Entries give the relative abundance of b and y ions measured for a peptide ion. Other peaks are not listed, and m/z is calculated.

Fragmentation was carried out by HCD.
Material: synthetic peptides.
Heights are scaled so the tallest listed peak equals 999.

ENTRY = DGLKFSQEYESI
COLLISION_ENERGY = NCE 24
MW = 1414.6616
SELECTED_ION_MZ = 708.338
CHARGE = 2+
mz | norm. int. | assignment
---: | ---: | ---:
1284.574 | 51 | b11
1197.542 | 353 | b10
1130.536 | 33 | y9
1068.500 | 237 | b9
1002.441 | 17 | y8
905.436 | 507 | b8
855.373 | 8 | y7
776.394 | 129 | b7
768.341 | 17 | y6
648.335 | 72 | b6
642.791 | 172 | b11²⁺
640.282 | 25 | y5
599.275 | 238 | b10²⁺
561.303 | 67 | b5
534.753 | 129 | b9²⁺
511.240 | 68 | y4
453.222 | 137 | b8²⁺
414.235 | 44 | b4
388.701 | 11 | b7²⁺
348.177 | 116 | y3
286.140 | 67 | b3
219.134 | 999 | y2
173.056 | 12 | b2
132.102 | 180 | y1

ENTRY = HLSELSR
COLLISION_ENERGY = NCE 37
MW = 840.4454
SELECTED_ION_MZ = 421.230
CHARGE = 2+
mz | norm. int. | assignment
---: | ---: | ---:
704.394 | 837 | y6
591.310 | 999 | y5
580.309 | 12 | b5
504.278 | 84 | y4
467.225 | 44 | b4
375.235 | 222 | y3
262.151 | 66 | y2
251.150 | 382 | b2
175.119 | 454 | y1

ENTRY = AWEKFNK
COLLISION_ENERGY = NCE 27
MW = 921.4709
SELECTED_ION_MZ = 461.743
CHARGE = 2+
mz | norm. int. | assignment
---: | ---: | ---:
851.441 | 88 | y6
776.373 | 83 | b6
665.362 | 999 | y5
662.330 | 41 | b5
536.319 | 233 | y4
515.261 | 13 | b4
426.224 | 498 | y6²⁺
408.224 | 195 | y3
387.166 | 46 | b3
333.184 | 20 | y5²⁺
261.156 | 80 | y2
258.124 | 566 | b2
147.113 | 106 | y1

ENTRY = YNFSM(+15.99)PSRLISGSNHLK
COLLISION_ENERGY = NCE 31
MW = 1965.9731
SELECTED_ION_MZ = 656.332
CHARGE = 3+
mz | norm. int. | assignment
---: | ---: | ---:
1112.519 | 50 | b9
902.462 | 332 | y16²⁺
855.468 | 102 | y8
845.441 | 928 | y15²⁺
771.906 | 662 | y14²⁺
742.384 | 422 | y7
728.390 | 260 | y13²⁺
654.873 | 999 | y12²⁺
425.182 | 82 | b3
397.256 | 68 | y3
278.114 | 817 | b2
260.197 | 132 | y2
147.113 | 480 | y1

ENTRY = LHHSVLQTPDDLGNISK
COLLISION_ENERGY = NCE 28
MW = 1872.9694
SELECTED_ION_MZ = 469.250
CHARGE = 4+
mz | norm. int. | assignment
---: | ---: | ---:
958.484 | 38 | y9
916.500 | 135 | b8
861.431 | 76 | y8
815.452 | 155 | b7
764.381 | 9 | b14²⁺
746.404 | 155 | y7
707.360 | 15 | b13²⁺
687.394 | 164 | b6
631.377 | 147 | y6
622.307 | 176 | b11²⁺
574.310 | 131 | b5
564.793 | 36 | b10²⁺
530.269 | 7 | y10²⁺
518.293 | 999 | y5
507.280 | 8 | b9²⁺
479.746 | 90 | y9²⁺
475.241 | 42 | b4
461.272 | 110 | y4
458.754 | 381 | b8²⁺
408.230 | 242 | b7²⁺
388.209 | 58 | b3
347.229 | 109 | y3
344.200 | 85 | b6²⁺
316.192 | 37 | y6²⁺
287.658 | 29 | b5²⁺
259.650 | 5 | y5²⁺
251.150 | 90 | b2
234.145 | 266 | y2
231.140 | 9 | y4²⁺
147.113 | 69 | y1

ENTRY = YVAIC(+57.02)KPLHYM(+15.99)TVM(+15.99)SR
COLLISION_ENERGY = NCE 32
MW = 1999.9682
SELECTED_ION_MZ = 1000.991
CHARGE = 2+
mz | norm. int. | assignment
---: | ---: | ---:
1554.723 | 80 | y12
1394.692 | 72 | y11
1266.597 | 451 | y10
1245.645 | 65 | b10
1169.544 | 41 | y9
1082.582 | 79 | b9
1056.460 | 100 | y8
945.523 | 46 | b8
919.401 | 92 | y7
870.419 | 137 | b14²⁺
869.925 | 147 | y14²⁺
834.407 | 87 | y13²⁺
777.865 | 60 | y12²⁺
735.386 | 70 | b6
697.850 | 67 | y11²⁺
633.802 | 58 | y10²⁺
607.291 | 96 | b5
447.260 | 177 | b4
334.176 | 999 | b3
263.139 | 490 | b2
262.151 | 72 | y2
175.119 | 81 | y1

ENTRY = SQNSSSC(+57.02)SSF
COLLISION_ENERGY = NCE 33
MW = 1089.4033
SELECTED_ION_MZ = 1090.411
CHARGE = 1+
mz | norm. int. | assignment
---: | ---: | ---:
504.205 | 301 | b5
500.181 | 483 | y4
417.173 | 390 | b4
330.141 | 535 | b3
216.098 | 999 | b2

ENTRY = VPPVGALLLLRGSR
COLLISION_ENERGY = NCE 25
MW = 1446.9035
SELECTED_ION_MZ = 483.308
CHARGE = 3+
mz | norm. int. | assignment
---: | ---: | ---:
674.925 | 52 | y13²⁺
634.392 | 1 | b7
626.398 | 999 | y12²⁺
588.358 | 1 | y5
577.872 | 31 | y11²⁺
528.338 | 44 | y10²⁺
499.827 | 4 | y9²⁺
464.309 | 2 | y8²⁺
407.767 | 1 | y7²⁺
393.250 | 3 | b4
351.224 | 1 | y6²⁺
319.172 | 1 | y3
294.181 | 6 | b3
197.128 | 109 | b2
175.119 | 2 | y1

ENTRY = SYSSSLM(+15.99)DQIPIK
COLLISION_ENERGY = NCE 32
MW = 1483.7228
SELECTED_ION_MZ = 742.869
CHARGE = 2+
mz | norm. int. | assignment
---: | ---: | ---:
1234.635 | 124 | y11
1147.603 | 83 | y10
1060.571 | 103 | y9
1015.404 | 13 | b9
973.539 | 71 | y8
860.455 | 180 | y7
713.419 | 130 | y6
598.392 | 72 | y5
512.199 | 12 | b5
487.273 | 14 | y8²⁺
470.334 | 100 | y4
357.250 | 999 | y3
338.135 | 100 | b3
260.197 | 100 | y2
251.103 | 375 | b2
147.113 | 281 | y1

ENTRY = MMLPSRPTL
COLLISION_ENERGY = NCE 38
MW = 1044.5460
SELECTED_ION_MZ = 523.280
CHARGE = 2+
mz | norm. int. | assignment
---: | ---: | ---:
914.513 | 84 | y8
783.472 | 253 | y7
670.388 | 999 | y6
573.336 | 148 | y5
376.172 | 36 | b3
335.698 | 97 | y6²⁺
330.202 | 67 | y3
263.088 | 297 | b2
132.102 | 117 | y1

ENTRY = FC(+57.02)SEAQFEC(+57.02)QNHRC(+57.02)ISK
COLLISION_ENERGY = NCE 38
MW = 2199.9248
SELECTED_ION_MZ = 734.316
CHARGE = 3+
mz | norm. int. | assignment
---: | ---: | ---:
1478.663 | 410 | y11
1331.594 | 442 | y10
1202.552 | 735 | y9
1042.521 | 170 | y8
947.420 | 962 | y15²⁺
914.463 | 555 | y7
903.904 | 177 | y14²⁺
839.383 | 752 | y13²⁺
803.864 | 185 | y12²⁺
800.420 | 562 | y6
739.835 | 751 | y11²⁺
666.301 | 407 | y10²⁺
663.361 | 790 | y5
601.779 | 310 | y9²⁺
507.260 | 338 | y4
308.106 | 999 | b2
234.145 | 495 | y2
147.113 | 271 | y1

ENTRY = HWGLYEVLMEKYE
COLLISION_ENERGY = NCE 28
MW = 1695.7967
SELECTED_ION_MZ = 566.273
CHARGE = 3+
mz | norm. int. | assignment
---: | ---: | ---:
998.509 | 139 | b8
911.454 | 42 | y7
885.425 | 573 | b7
812.386 | 328 | y6
786.357 | 999 | b6
775.379 | 17 | b12²⁺
699.302 | 599 | y5
657.314 | 307 | b5
568.261 | 395 | y4
499.758 | 20 | b8²⁺
494.251 | 281 | b4
443.216 | 27 | b7²⁺
439.219 | 215 | y3
406.697 | 76 | y6²⁺
393.682 | 60 | b6²⁺
381.167 | 38 | b3
350.155 | 62 | y5²⁺
329.161 | 19 | b5²⁺
324.146 | 132 | b2
311.124 | 82 | y2
148.060 | 72 | y1

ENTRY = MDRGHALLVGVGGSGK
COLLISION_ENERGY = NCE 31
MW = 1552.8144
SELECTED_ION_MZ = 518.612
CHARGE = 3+
mz | norm. int. | assignment
---: | ---: | ---:
1050.551 | 21 | b10
993.530 | 7 | b9
957.573 | 9 | y11
894.461 | 136 | b8
886.536 | 65 | y10
781.377 | 265 | b7
773.452 | 296 | y9
711.894 | 6 | y15²⁺
668.293 | 314 | b6
660.367 | 576 | y8
603.824 | 6 | b12²⁺
597.256 | 155 | b5
575.313 | 8 | b11²⁺
561.299 | 896 | y7
525.779 | 71 | b10²⁺
504.278 | 129 | y6
497.269 | 69 | b9²⁺
447.734 | 492 | b8²⁺
405.209 | 327 | y5
403.176 | 5 | b3
391.192 | 999 | b7²⁺
348.188 | 63 | y4
334.650 | 694 | b6²⁺
330.687 | 24 | y8²⁺
299.132 | 204 | b5²⁺
291.166 | 68 | y3
204.134 | 62 | y2
147.113 | 34 | y1